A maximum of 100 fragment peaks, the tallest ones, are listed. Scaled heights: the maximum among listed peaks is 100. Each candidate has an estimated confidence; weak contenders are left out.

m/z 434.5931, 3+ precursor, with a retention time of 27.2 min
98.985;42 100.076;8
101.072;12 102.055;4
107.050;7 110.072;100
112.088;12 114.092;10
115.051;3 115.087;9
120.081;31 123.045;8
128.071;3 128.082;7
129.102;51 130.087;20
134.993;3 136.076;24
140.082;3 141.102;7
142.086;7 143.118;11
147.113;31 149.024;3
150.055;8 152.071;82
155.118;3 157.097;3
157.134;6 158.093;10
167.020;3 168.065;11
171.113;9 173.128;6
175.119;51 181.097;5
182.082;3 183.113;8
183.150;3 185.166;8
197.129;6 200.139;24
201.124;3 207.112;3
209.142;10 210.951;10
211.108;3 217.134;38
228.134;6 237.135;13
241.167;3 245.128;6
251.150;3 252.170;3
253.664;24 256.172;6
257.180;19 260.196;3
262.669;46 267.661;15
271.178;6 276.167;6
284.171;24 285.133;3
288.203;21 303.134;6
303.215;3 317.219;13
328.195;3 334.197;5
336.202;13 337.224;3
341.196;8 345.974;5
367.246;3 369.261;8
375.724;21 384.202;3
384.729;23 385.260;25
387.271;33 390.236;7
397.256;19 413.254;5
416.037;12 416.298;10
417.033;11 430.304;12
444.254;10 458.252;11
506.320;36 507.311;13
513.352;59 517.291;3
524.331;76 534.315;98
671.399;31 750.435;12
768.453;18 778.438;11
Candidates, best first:
1. [Formyl]-VRLHPFHVIR 70%
2. something else 30%
Identified fragments: 175.119: y1, 288.203: y2, 387.271: y3, 524.331: y4, 262.669: y4++, 671.399: y5, 336.202: y5++, 768.453: y6, 384.729: y6++, 128.071: b1, 284.171: b2, 397.256: b3, 534.315: b4, 267.661: b4++, 778.438: b6, 458.252: b7++, 158.093: y1-NH3, 271.178: y2-NH3, 506.320: y4-H2O, 517.291: b4-NH3, 100.076: a1, 369.261: a3, 209.142: HV-CO internal, 217.134: PF-CO internal, 237.135: HV internal, 245.128: PF internal, 251.150: LH internal, 285.133: FH internal, 384.202: FHV internal, 110.072: imm(H), 112.088: imm(R-NH3), 120.081: imm(F)

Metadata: Material from Mus musculus was analysed. Proteolysis: trypsin. Mass spectrometer Q Exactive, fragmentation HCD.